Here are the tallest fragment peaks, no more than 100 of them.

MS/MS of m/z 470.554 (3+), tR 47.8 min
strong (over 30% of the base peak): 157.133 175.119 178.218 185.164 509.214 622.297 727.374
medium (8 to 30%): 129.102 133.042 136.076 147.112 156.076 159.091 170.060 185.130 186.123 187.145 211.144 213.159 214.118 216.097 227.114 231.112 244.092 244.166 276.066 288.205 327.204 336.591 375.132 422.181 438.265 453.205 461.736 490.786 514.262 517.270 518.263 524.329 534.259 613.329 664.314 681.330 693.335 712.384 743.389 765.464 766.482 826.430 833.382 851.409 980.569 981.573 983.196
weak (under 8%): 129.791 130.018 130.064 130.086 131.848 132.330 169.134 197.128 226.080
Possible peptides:
  ALC[+57.0215]DVGTAISC[+57.0215]SR (99%)
PTMs: carbamidomethylation on C3 and carbamidomethylation on C11 | Formula: C55H96N18O21S2 | Calculated monoisotopic mass: 1408.6439 Da | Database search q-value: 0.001 | Species: Homo sapiens | Stretches of unproven order: A1-L2, C3-V5, G6-T7, C11-S12
What each peak is: {"C(cam) immonium": 133.04, "a2": 157.13, "y1": 175.12, "b2": 185.13, "int C[+57.0215]DV": 375.13, "y3": 422.18, "y4": 509.21, "y5": 622.30, "y6": 693.34, "y8": 851.41}

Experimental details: The sample was taken from Homo sapiens. Conditions of this sample: material: retinal pigment epithelium, organelle-enriched fraction; clinical group: no AMD (Minnesota Grading System stage 1). Proteins were proteolysed with trypsin. What were the spectra measured on? Orbitrap Fusion Lumos.